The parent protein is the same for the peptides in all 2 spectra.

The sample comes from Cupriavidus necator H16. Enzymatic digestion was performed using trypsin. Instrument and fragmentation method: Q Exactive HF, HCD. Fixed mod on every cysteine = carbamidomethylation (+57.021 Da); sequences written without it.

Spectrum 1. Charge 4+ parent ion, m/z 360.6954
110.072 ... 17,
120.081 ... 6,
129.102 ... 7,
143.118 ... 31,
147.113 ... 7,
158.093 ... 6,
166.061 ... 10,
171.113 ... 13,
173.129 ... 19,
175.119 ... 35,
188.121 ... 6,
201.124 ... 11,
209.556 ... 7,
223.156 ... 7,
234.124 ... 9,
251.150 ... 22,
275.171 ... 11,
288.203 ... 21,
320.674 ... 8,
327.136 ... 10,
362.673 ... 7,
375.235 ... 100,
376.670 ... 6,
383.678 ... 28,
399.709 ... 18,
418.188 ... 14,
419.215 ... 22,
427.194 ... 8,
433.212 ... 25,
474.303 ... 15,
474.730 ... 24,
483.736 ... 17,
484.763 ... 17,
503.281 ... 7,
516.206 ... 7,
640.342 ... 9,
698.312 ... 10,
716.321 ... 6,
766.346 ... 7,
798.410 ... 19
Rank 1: LHN[Deamidated]RDEVTVSLR [fairly confident]
What each peak is:
175.119	y1 +R
288.203	y2 +L
375.235	y3 +S
188.121	y3++
474.303	y4 +V
251.150	b2 +LH
766.346	b6
383.678	b6++
433.212	b7++ +V
483.736	b8++ +T
158.093	y1-NH3
474.730	b8-H2O++
223.156	a2
173.129	internal VT-CO
201.124	internal VT
516.206	internal N[Deamidated]RDE
110.072	immonium H

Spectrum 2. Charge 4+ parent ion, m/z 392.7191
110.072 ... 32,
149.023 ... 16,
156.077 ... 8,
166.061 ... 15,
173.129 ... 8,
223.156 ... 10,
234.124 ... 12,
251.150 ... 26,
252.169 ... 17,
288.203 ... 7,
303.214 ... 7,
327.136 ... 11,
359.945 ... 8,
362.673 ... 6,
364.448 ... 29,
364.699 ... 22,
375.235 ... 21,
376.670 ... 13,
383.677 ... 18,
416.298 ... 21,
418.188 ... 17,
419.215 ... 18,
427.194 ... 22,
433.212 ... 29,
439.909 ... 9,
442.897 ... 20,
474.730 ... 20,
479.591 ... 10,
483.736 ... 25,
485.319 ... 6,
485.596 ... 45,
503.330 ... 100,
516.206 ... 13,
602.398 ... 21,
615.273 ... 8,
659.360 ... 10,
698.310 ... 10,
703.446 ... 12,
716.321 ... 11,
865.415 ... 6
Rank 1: LHN[Deamidated]RDEVTVSLRK [fairly confident]
What each peak is:
303.214	y2 +RK
416.298	y3 +L
503.330	y4 +S
252.169	y4++
602.398	y5 +V
703.446	y6 +T
659.360	y11++
439.909	y11+++
485.596	y12+++ +H
364.448	y12++++
251.150	b2 +LH
383.677	b6++
865.415	b7 +V
433.212	b7++
483.736	b8++ +T
485.319	y4-H2O
474.730	b8-H2O++
223.156	a2
516.206	internal N[Deamidated]RDE
110.072	immonium H
364.699	y12++++ M+1

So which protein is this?
DNA-directed RNA polymerase subunit alpha (rpoA, Q0K645).

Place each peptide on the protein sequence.
LHNRDEVTVSLR (89-100), LHNRDEVTVSLRK (89-101).

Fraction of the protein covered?
The peptides cover 13 of the 326 residues, i.e. 4%.